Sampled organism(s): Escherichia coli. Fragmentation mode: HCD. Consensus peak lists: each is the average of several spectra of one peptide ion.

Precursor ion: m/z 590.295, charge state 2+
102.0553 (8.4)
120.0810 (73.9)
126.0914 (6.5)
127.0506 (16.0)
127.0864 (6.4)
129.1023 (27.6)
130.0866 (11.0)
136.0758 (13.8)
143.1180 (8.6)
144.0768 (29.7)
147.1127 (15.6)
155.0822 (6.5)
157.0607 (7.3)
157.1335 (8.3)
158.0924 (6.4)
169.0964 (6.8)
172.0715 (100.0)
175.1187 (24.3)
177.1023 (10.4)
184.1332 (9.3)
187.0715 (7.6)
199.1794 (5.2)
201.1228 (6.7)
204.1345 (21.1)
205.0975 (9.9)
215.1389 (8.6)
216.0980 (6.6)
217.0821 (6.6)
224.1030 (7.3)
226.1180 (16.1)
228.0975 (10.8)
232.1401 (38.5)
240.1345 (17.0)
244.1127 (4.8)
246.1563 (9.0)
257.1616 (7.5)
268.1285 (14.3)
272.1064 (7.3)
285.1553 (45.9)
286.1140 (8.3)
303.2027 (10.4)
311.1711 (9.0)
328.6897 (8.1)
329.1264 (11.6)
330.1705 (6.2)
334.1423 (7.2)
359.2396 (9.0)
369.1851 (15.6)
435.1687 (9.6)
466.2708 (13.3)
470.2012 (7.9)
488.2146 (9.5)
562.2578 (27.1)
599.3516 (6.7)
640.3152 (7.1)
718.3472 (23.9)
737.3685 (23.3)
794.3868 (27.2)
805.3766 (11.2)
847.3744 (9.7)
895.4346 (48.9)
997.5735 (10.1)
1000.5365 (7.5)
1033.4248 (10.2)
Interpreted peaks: 147.11 = y1 +K | 204.13 = y2 +G | 303.20 = y3 +V | 466.27 = y4 +Y | 640.32 = y5 +C(+71.04) | 737.37 = y6 +P | 369.19 = y6^2+ | 794.39 = y7 +G | 895.43 = y8 +T | 172.07 = b2 +NG | 285.16 = b3 +I | 129.10 = y1-18 | 130.09 = y1-17 | 268.13 = b3-17 | 144.08 = a2 | 257.16 = a3 | 127.09 = int GP-28 | 155.08 = int GP | 215.14 = int IT | 244.11 = int PC(+71.04)-28 | 272.11 = int PC(+71.04) | 329.13 = int GPC(+71.04) | 435.17 = int PC(+71.04)Y | 136.08 = immonium Y
Ranked matches:
#1 NGITGPC(+71.04)YVGK 99%
Modifications: propionamide on C7; Molecular formula: C51H82N14O16S; Calculated mass: 1178.5754 Da; Protein: Phosphoglucomutase (pgm, P36938); Protein positions: 75-85; Order not shown by the fragments: N1-G2